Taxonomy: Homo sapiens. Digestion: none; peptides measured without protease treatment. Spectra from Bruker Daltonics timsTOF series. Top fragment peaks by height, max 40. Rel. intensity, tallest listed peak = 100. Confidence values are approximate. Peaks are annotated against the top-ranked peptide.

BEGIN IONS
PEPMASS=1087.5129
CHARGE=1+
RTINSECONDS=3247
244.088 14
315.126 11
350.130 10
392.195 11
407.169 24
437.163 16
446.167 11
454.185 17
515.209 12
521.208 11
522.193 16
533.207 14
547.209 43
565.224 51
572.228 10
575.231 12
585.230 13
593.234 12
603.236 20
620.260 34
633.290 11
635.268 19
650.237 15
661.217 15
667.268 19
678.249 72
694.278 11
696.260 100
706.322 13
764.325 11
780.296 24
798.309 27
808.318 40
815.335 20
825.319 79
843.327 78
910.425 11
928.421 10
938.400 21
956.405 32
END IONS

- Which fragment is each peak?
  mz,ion
437.163,b4
565.224,b5 +Q
696.260,b6 +M
843.327,b7 +F
956.405,b8 +L
547.209,b5-H2O
678.249,b6-H2O
825.319,b7-H2O
938.400,b8-H2O
815.335,a7
928.421,a8
244.088,int. DQ
315.126,int. ADQ
350.130,int. YAD
392.195,int. MFL
407.169,int. QMF
446.167,int. ADQM
522.193,int. DQMF

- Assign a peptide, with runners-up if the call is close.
  SYADQMFLL
Reliability: very strong, 99%

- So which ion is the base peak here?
  Ion: b6. m/z: 696.260. Corresponds to the first 6 residues (SYADQM), charge 1+.